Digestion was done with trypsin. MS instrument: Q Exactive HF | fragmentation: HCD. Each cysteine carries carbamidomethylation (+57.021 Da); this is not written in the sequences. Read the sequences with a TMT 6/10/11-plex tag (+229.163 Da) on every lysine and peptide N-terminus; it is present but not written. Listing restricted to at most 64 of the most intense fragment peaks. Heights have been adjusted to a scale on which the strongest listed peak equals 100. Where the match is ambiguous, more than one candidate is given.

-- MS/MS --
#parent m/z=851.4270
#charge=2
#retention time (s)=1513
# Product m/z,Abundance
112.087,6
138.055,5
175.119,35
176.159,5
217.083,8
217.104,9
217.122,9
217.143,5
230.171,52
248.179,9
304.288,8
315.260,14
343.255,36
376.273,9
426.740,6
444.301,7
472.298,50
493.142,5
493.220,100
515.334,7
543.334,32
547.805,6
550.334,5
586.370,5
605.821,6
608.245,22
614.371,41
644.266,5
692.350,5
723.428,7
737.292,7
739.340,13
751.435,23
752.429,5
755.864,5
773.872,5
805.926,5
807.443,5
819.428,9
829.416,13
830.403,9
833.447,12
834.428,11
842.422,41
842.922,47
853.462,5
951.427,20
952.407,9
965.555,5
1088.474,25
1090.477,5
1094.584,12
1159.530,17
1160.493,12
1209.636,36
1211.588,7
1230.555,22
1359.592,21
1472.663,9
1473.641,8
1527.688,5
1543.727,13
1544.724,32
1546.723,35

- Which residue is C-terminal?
  Arginine, R.

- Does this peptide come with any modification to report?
  No modifications to list.

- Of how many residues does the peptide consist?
  Peptide length = 13 residues.

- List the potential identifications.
  LEAAHTLEDCASR
Certainty: 0.99
Runners-up: none found

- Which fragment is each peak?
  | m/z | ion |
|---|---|
| 493.220 | y(4) |
| 230.171 | tag ion |
| 472.298 | b(2) |
| 842.922 | prec-NH3++ |
| 842.422 | prec-H2O++ |
| 614.371 | b(4) |
| 343.255 | b(1) |
| 1209.636 | b(9) |
| 175.119 | y(1) |
| 543.334 | b(3) |
| 1088.474 | y(9) |
| 751.435 | b(5) |
| 1230.555 | y(11) |
| 608.245 | y(5) |
| 1359.592 | y(12) |
| 951.427 | y(8) |
| 1159.530 | y(10) |
| 315.260 | a(1) |
| 737.292 | y(6) |
| 515.334 | a(3) |
| 444.301 | a(2) |
| 547.805 | b(8)++ |
| 112.087 | imm(R-NH3) |
| 426.740 | b(6)++ |
| 965.555 | b(7) |

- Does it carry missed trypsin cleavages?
  Zero.

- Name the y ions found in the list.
  y1, y4, y5, y6, y8, y9, y10, y11 and y12.

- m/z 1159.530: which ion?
  The peak at m/z 1159.530 is assigned to y(10), which represents the last 10 residues (AHTLEDCASR), charge 1+.